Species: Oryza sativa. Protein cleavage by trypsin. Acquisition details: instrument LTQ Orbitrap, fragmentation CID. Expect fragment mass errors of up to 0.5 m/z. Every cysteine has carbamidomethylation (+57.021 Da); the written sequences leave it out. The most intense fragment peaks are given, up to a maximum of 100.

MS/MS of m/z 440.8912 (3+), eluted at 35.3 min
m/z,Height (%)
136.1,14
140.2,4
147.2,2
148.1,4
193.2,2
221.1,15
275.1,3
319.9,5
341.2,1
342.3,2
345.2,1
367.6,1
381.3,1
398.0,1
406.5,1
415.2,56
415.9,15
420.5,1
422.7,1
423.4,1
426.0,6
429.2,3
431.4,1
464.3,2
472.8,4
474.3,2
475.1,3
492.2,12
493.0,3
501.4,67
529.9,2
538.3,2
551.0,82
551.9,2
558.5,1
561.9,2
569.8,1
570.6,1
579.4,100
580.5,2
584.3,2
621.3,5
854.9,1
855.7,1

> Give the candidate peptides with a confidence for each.
YGVGDAHFEVVK (prob. 0.99)

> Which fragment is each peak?
imm Y	136.1
b2	221.1
y7²⁺	415.2
y8²⁺	472.8
y4	474.3
b5	492.2
b5 M+1	493.0
y9²⁺	501.4
y10²⁺	551.0
y11²⁺	579.4
y5	621.3